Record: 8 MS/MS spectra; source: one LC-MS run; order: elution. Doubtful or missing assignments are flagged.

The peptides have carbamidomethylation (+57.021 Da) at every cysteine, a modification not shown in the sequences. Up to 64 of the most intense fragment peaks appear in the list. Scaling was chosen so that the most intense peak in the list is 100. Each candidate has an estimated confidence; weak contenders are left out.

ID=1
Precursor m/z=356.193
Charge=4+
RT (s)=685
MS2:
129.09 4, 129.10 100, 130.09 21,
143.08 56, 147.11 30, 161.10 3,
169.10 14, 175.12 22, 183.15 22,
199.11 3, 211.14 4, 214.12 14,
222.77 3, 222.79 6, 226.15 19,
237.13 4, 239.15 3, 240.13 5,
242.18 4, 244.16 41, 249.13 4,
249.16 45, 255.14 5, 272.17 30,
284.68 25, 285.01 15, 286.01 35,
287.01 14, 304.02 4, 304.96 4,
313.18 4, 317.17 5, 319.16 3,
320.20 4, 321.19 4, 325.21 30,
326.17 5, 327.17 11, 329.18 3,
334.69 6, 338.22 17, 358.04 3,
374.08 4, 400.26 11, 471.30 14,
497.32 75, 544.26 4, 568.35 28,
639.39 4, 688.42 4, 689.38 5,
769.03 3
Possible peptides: {"KHQVSSDAPPAKR via the M+1 peak": "speculative", "KHQ(+0.98)VSSDAPPAKR": "speculative"}
A deamidated peptide is hard to tell from a heavier isotope of the unmodified one.
Ions assigned for the leading candidate:
- y1, 175.12
- b2-NH3, 249.13
- y5^2, 284.68
- y6^2, 320.20
- y4, 471.30
- y5, 568.35
- y6, 639.39

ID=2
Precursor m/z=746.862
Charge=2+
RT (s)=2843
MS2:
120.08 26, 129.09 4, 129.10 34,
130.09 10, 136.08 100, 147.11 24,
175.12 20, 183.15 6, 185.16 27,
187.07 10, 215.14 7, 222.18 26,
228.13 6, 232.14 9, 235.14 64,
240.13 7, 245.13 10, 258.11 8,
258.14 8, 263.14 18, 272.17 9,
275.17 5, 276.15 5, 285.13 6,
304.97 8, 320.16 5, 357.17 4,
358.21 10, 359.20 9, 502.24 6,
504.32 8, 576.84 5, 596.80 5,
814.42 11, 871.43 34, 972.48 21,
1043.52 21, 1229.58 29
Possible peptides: {"YVGEATGPTAWSPR via the M+1 peak": "firm"}
From protein: snRNA-activating protein complex subunit 2 (Snapc2, Q91XA5)
Ions assigned:
- imm. Y, 136.08
- y1, 175.12
- int GE, 187.07
- a2, 235.14
- b2-H2O, 245.13
- int GEA, 258.11
- b2, 263.14
- y2, 272.17
- b3, 320.16
- y3, 359.20
- y7, 814.42
- y8, 871.43
- y9, 972.48
- y10, 1043.52
- y12, 1229.58

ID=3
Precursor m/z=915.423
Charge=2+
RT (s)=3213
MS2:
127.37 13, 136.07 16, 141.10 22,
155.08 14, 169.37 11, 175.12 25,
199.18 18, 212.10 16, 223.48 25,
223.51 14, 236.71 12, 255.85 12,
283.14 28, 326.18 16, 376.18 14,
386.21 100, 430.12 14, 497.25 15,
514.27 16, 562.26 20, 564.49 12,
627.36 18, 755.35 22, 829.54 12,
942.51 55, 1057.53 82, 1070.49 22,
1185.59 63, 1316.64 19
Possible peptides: {"APGGACMQN(+0.98)AMLLQPNR": "firm"}
From protein: ADP-ribosylhydrolase ARH1 (Adprh, P54923)
Ions assigned:
- a2, 141.10
- int PG, 155.08
- y1, 175.12
- int PN, 212.10
- b4, 283.14
- y3, 386.21
- y4-NH3, 497.25
- y4, 514.27
- y5, 627.36
- y8, 942.51
- y9, 1057.53
- y10, 1185.59
- y11, 1316.64

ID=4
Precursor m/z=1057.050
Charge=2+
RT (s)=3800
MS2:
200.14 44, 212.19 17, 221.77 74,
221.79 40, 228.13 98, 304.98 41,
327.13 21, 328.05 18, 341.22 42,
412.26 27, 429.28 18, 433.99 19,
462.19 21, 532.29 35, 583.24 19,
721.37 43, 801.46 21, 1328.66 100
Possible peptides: {"NLIAWSVPLESKDDDGKPK via the M+1 peak": "good"}
From protein: S phase cyclin A-associated protein in the ER (Scaper, F8VQ70)
Ions assigned:
- a2, 200.14
- b2, 228.13
- b3, 341.22
- b4, 412.26
- y4, 429.28
- y12, 1328.66

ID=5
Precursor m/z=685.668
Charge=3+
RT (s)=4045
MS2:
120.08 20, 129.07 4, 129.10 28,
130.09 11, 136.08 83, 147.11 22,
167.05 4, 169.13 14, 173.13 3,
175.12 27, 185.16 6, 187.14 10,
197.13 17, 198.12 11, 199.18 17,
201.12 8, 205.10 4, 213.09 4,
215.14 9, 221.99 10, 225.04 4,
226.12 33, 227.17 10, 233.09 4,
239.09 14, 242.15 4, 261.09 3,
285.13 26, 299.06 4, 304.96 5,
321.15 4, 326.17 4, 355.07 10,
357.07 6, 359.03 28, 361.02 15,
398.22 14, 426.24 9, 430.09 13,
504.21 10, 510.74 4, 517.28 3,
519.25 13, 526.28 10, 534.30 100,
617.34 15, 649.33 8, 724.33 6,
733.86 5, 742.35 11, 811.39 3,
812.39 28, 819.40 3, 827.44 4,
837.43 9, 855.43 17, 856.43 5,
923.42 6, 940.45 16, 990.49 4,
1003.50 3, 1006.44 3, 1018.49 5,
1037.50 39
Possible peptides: {"FHLQN(+0.98)TLYPQYDPVYR": "good"}
From protein: Nipped-B-like protein (Nipbl, Q6KCD5)
Ions assigned:
- imm. F, 120.08
- imm. Y, 136.08
- int PV-CO, 169.13
- y1, 175.12
- int TL-CO, 187.14
- int PV, 197.13
- int PQ-CO, 198.12
- int DP, 213.09
- int TL, 215.14
- int PQ, 226.12
- int LQ, 242.15
- b2, 285.13
- b5^2, 321.15
- b3, 398.22
- int PQYD, 504.21
- y8-NH3^2, 510.74
- y4-NH3, 517.28
- y8^2, 519.25
- b4, 526.28
- y4, 534.30
- y5, 649.33
- b6-H2O, 724.33
- b6, 742.35
- y6, 812.39
- a7, 827.44
- b7-H2O, 837.43
- b7, 855.43
- y7-NH3, 923.42
- y7, 940.45
- a8, 990.49
- b8, 1018.49
- y8, 1037.50

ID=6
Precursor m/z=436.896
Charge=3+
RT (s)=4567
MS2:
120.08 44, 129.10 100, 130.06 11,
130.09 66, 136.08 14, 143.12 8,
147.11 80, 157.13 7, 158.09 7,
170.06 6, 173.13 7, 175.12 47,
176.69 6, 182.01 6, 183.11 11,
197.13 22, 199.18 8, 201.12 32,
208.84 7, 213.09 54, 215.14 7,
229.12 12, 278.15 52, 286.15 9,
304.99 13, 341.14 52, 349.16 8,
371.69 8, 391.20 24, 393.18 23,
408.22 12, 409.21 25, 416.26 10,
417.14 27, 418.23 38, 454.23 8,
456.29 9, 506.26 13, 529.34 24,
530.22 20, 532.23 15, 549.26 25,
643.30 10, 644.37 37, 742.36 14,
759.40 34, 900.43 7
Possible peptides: {"IPDQLVILDMK with an aluminium ion in place of three protons (+23.958 Da) (unlocalised)": "good"}
From protein: Transmembrane emp24 domain-containing protein 10 (Tmed10, Q9D1D4)
Ions assigned:
- y1-H2O, 129.10
- y1-NH3, 130.09
- y1, 147.11
- y2, 278.15
- int PDQ, 341.14
- y6^2, 371.69
- y3, 417.14
- b4, 454.23
- y4, 530.22
- y5, 643.30
- y6, 742.36

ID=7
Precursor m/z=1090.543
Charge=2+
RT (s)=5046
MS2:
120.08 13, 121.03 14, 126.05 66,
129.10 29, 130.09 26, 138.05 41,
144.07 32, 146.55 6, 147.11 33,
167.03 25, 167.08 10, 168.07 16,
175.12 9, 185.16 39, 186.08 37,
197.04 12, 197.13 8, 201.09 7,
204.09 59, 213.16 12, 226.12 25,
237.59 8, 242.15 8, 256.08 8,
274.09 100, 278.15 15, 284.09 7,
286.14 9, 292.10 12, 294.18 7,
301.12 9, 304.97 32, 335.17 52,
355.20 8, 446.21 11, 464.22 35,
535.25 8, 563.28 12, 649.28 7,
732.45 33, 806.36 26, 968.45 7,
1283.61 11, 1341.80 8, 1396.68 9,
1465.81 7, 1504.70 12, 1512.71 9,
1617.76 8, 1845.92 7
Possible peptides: {"VIQGDGVDINTLQEIVEGMK with a sodium ion in place of a proton (+21.982 Da) (unlocalised)": "tentative"}
Ions assigned:
- y1-H2O, 129.10
- y1-NH3, 130.09
- y1, 147.11
- a2, 185.16
- b2, 213.16
- y2, 278.15
- int VEG, 286.14
- y3, 335.17
- y4-H2O, 446.21
- y4, 464.22
- b5, 535.25
- y5, 563.28
- b8, 806.36
- b17, 1845.92

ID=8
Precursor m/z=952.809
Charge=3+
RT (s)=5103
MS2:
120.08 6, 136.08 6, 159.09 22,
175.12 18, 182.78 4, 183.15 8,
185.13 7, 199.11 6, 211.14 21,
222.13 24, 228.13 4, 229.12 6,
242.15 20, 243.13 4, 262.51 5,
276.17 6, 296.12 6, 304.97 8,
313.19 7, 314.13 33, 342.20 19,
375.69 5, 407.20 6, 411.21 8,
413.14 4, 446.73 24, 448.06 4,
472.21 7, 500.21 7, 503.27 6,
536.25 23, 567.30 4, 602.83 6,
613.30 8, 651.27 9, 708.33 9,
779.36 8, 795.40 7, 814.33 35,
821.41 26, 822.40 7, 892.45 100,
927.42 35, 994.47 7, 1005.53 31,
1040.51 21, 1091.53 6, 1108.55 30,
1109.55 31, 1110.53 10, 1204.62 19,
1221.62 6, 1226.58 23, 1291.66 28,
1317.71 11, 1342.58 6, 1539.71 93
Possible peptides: {"IPPAN(+0.98)GQAAAIQALPTDWLIYDEMTR": "good"}
From protein: 3'-5' RNA helicase YTHDC2 (Ythdc2, B2RR83)
Ions assigned:
- imm. Y, 136.08
- imm. W, 159.09
- y1, 175.12
- a2, 183.15
- int AI, 185.13
- int PT, 199.11
- b2, 211.14
- int IQ, 242.15
- y2, 276.17
- int PTD-H2O, 296.12
- int AIQ, 313.19
- int PTD, 314.13
- y3, 407.20
- int PTDW, 500.21
- y4, 536.25
- y5, 651.27
- y6, 814.33
- b9, 821.41
- b10, 892.45
- y7, 927.42
- b11, 1005.53
- y8, 1040.51
- b13, 1204.62
- y9, 1226.58
- b14, 1317.71
- y12, 1539.71

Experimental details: This sample is of Mus musculus origin. The sample: material: male germ cells; fraction: fraction 3. Digestion was done with trypsin. Instrument: Q Exactive HF; fragmentation: HCD.